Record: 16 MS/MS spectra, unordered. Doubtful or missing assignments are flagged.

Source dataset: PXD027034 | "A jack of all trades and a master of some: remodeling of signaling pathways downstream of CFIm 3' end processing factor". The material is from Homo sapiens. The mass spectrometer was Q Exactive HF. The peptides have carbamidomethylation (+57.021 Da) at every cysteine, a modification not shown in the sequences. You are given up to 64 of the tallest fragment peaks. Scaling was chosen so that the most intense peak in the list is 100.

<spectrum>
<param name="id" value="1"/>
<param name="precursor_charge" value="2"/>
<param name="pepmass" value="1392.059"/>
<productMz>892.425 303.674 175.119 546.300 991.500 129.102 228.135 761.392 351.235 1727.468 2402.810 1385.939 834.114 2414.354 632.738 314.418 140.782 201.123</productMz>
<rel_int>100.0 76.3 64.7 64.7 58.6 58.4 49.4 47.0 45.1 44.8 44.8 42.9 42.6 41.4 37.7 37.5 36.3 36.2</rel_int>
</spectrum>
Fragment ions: nothing assigned
Top hit: no confident match

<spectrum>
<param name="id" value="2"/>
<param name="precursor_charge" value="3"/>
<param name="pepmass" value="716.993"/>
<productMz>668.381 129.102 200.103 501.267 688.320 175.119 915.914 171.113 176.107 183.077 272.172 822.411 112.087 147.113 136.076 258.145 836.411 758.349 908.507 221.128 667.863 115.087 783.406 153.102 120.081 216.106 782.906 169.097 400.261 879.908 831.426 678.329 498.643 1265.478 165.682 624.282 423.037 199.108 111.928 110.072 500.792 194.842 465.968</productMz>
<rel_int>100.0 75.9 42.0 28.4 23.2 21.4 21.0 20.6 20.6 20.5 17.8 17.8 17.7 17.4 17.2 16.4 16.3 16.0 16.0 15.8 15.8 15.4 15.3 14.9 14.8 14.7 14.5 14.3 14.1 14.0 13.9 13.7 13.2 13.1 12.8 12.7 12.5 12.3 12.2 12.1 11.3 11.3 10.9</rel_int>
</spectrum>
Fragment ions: nothing assigned
Top hit: none found

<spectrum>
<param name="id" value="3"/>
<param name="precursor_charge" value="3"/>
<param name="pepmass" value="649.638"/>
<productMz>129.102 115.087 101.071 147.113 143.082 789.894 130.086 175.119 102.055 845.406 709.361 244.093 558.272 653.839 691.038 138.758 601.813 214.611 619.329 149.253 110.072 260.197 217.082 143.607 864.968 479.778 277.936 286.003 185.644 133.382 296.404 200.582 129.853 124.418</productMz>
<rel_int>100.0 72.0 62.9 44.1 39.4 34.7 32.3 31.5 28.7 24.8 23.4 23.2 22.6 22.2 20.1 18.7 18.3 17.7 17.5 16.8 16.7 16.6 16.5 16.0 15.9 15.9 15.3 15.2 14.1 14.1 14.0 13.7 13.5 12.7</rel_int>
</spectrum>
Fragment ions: nothing assigned
Top hit: no reliable match

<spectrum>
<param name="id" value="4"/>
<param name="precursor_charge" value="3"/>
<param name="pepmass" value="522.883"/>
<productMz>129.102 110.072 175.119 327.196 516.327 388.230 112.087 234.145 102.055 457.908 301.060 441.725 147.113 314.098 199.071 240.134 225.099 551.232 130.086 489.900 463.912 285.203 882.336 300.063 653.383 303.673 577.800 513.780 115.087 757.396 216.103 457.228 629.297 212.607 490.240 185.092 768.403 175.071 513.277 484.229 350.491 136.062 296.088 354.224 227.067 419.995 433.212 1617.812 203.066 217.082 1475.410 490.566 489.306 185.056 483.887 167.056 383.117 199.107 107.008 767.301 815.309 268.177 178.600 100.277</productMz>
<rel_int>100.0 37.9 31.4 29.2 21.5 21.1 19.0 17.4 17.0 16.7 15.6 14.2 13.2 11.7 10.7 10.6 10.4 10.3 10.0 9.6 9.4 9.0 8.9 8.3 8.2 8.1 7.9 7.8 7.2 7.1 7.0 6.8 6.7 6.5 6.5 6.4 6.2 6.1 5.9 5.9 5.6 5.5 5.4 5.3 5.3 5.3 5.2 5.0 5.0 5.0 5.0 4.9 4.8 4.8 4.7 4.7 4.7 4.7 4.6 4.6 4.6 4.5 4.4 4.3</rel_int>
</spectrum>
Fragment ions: nothing assigned
Top hit: unidentified

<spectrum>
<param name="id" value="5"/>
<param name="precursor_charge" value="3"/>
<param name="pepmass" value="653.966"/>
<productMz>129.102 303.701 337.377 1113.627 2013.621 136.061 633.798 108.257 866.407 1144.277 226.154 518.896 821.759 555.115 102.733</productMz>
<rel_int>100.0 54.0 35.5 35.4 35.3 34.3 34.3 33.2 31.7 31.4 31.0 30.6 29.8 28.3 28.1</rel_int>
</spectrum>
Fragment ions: nothing assigned
Top hit: unidentified

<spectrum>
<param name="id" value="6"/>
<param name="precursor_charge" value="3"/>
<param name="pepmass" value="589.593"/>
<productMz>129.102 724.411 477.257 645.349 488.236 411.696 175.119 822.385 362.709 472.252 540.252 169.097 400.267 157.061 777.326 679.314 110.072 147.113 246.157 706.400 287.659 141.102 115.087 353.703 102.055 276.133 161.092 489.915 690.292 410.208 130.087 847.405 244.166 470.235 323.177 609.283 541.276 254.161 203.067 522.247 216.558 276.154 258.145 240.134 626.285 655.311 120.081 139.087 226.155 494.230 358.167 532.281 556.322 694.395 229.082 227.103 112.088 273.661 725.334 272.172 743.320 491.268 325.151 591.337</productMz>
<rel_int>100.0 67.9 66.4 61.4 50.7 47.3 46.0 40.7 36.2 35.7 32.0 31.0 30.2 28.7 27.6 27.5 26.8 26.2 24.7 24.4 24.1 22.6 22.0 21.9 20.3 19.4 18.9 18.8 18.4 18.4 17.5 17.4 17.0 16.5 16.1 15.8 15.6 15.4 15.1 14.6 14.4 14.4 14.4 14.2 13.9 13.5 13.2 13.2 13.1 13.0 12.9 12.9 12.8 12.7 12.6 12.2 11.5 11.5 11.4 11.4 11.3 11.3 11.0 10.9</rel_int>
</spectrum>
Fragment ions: nothing assigned
Top hit: not identified

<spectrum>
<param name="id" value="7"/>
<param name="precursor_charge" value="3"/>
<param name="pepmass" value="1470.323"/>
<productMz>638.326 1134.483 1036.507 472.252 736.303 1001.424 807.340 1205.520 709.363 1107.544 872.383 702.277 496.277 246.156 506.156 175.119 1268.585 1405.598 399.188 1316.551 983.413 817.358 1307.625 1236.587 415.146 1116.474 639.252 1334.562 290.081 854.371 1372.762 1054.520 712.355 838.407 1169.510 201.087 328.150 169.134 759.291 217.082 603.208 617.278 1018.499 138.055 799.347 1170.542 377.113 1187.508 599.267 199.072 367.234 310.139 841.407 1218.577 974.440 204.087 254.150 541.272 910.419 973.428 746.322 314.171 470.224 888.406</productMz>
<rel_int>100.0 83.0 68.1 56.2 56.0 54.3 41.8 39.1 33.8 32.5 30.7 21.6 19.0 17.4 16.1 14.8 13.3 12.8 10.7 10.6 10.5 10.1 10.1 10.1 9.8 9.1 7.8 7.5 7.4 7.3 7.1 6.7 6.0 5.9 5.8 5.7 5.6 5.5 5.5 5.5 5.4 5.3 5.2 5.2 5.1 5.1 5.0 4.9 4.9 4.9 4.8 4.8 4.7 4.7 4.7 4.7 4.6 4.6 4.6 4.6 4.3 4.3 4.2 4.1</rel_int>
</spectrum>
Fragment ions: nothing assigned
Top hit: no confident match

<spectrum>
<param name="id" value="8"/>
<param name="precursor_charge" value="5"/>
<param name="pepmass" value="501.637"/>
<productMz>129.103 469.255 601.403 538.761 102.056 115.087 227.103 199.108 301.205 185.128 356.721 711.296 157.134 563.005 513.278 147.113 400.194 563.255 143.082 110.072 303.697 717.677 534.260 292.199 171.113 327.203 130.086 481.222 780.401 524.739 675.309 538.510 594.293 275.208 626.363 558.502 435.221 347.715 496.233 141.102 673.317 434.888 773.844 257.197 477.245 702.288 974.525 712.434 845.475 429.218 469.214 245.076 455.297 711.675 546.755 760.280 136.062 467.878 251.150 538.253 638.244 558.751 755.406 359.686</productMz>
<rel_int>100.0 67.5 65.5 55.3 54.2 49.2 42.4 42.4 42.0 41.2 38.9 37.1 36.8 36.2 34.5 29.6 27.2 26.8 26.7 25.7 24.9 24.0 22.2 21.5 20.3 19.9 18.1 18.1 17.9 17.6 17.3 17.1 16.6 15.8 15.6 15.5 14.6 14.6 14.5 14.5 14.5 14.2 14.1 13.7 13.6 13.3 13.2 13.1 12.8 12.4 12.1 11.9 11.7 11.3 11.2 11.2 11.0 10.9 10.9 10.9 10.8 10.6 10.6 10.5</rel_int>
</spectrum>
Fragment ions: nothing assigned
Top hit: no confident match

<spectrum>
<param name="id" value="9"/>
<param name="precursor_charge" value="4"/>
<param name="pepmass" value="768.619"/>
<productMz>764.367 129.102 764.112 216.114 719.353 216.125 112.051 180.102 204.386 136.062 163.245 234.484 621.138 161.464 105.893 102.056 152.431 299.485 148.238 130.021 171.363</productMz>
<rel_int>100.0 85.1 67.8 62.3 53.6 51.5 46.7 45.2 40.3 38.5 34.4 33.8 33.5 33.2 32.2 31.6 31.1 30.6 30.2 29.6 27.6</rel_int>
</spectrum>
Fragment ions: nothing assigned
Top hit: no confident match

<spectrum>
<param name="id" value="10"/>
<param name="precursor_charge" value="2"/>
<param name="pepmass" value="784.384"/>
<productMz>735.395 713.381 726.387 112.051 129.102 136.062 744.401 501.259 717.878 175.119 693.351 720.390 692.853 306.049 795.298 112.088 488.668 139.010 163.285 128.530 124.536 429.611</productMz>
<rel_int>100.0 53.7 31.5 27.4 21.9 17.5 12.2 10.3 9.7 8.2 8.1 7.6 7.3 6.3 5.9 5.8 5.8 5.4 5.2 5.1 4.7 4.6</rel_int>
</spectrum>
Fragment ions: nothing assigned
Top hit: unknown

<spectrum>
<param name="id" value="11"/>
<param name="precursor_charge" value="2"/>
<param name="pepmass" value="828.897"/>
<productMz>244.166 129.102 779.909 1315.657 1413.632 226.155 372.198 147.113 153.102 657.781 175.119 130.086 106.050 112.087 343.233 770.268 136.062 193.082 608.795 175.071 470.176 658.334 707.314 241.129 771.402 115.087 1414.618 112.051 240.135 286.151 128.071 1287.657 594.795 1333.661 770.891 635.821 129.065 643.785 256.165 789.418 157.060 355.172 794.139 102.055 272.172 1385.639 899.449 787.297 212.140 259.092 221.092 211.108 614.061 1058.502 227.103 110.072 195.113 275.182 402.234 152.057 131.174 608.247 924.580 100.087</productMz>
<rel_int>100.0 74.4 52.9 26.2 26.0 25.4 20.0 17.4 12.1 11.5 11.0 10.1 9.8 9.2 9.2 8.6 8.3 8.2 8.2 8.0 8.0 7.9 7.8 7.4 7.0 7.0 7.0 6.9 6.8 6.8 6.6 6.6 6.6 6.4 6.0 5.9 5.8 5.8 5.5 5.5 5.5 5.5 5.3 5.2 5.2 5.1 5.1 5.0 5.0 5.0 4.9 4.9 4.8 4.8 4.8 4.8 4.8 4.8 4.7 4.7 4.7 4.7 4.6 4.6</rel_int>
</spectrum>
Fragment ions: nothing assigned
Top hit: unknown

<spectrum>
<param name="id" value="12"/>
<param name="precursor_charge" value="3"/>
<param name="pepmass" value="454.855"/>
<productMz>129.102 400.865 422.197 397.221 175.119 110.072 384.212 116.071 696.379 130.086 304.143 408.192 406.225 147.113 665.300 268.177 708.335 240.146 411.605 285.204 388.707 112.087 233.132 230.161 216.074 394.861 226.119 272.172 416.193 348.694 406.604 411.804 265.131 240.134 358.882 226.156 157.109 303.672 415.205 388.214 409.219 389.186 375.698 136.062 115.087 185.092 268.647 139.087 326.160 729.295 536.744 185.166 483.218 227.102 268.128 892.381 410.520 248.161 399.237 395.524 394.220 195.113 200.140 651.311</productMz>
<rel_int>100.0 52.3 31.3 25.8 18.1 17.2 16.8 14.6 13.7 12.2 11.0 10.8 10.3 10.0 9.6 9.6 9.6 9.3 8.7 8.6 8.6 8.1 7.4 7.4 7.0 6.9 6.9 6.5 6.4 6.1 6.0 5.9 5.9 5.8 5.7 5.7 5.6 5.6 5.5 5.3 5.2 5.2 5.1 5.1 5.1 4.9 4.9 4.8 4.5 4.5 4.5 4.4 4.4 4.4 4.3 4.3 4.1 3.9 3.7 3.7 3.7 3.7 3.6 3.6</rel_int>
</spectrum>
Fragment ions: 147.113 -> y1+ | 248.161 -> y2+ | 408.192 -> y3+ | 268.647 -> y4++ | 651.311 -> y5+ | 326.160 -> y5++ | 708.335 -> y6+ | 304.143 -> b2+ | 129.102 -> y1-H2O+ | 130.086 -> y1-NH3+ | 116.071 -> y2-NH3++ | 389.186 -> y7-H3PO4++ | 240.146 -> b2-CH4SO+ | 729.295 -> b7-H3PO4+ | 422.197 -> precursor-H3PO4+++ | 112.087 -> imm(R-NH3)
Top hit: RM[Oxidation]PSS[Phospho]GDKCTK (moderate); alternatively RM[Oxidation]PS[Phospho]SGDKCTK (very weak)
Species: Homo sapiens

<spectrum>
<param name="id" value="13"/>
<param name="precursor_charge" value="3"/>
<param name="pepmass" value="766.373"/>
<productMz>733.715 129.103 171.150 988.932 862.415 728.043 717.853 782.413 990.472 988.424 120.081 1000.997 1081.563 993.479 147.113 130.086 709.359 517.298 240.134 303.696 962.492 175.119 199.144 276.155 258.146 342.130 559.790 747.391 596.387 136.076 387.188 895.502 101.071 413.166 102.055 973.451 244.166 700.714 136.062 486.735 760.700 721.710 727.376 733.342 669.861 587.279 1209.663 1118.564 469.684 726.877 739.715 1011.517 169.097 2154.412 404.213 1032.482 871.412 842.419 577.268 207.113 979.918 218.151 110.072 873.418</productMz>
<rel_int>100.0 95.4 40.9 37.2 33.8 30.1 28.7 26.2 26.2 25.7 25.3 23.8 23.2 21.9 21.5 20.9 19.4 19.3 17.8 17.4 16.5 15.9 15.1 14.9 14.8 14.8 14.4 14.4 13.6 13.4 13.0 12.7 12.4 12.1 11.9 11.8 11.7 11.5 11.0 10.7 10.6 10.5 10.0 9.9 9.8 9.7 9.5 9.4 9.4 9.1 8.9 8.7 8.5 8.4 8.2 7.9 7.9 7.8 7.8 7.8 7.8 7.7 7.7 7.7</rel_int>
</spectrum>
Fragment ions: 147.113 -> y1+ | 276.155 -> y2+ | 404.213 -> y3+ | 517.298 -> y4+ | 747.391 -> y6+ | 862.415 -> y7+ | 990.472 -> y8+ | 1118.564 -> y9+ | 559.790 -> y9++ | 709.359 -> y12++ | 199.144 -> b2+ | 993.479 -> b8+ | 129.103 -> y1-H2O+ | 130.086 -> y1-NH3+ | 258.146 -> y2-H2O+ | 387.188 -> y3-NH3+ | 973.451 -> y8-NH3+ | 486.735 -> y8-H2O++ | 1000.997 -> y17-H3PO4++ | 733.342 -> b6-H2O+ | 782.413 -> b7-H3PO4+ | 895.502 -> b8-H3PO4+ | 1032.482 -> b9-H2O+ | 1081.563 -> b10-H3PO4+ | 1209.663 -> b11-H3PO4+ | 726.877 -> b13-H3PO4++ | 962.492 -> b17-H3PO4++ | 171.150 -> a2+ | 733.715 -> precursor-H3PO4+++ | 760.700 -> precursor-NH3+++ | 101.071 -> imm(Q) | 102.055 -> imm(E) | 727.376 -> b13-H3PO4++ M+1
Top hit: VVT[Phospho]QRSEIGEKQDTELQEK (weak); alternatively VVTQRS[Phospho]EIGEKQDTELQEK (weak)
Species: Homo sapiens

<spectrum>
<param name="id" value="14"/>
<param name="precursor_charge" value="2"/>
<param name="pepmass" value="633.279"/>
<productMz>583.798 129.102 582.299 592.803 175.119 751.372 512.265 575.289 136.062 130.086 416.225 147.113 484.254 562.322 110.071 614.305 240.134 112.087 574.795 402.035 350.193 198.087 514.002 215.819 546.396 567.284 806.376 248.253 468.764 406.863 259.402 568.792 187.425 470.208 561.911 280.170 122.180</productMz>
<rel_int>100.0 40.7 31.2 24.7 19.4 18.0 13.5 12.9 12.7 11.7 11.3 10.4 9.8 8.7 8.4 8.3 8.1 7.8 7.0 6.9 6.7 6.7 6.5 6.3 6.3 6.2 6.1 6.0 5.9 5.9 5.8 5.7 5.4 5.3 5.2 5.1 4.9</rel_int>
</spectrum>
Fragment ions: nothing assigned
Top hit: no reliable match

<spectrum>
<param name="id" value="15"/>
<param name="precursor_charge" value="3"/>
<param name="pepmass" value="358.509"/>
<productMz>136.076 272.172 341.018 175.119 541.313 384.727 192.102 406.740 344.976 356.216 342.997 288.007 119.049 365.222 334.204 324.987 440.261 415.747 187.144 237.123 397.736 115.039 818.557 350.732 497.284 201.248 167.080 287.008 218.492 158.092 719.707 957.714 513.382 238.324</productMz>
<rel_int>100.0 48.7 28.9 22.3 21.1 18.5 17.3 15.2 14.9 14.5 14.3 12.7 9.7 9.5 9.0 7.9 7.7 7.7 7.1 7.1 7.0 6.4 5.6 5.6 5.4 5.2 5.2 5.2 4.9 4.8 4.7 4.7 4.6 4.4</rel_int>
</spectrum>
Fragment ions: 175.119 -> y1+ | 272.172 -> y2+ | 158.092 -> y1-NH3+ | 356.216 -> y6-H3PO4++ | 406.740 -> y7-H3PO4++ | 237.123 -> a2+ | 136.076 -> imm(Y)
Top hit: YTLRTS[Phospho]PR (moderate); alternatively YTLRT[Phospho]SPR (very weak); alternatively YT[Phospho]LRTSPR (very weak); alternatively Y[Phospho]TLRTSPR (very weak)
Species: Homo sapiens

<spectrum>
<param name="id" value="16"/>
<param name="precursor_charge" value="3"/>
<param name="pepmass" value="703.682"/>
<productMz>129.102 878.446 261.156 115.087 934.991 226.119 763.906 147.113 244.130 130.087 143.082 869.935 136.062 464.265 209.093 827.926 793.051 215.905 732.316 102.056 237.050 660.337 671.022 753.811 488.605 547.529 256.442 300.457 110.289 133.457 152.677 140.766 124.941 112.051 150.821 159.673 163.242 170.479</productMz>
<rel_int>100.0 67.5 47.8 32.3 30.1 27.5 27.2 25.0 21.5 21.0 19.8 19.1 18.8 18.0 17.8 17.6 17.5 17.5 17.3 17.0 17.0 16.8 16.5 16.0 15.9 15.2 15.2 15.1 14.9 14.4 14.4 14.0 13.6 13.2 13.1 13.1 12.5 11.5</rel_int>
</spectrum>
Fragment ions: nothing assigned
Top hit: unidentified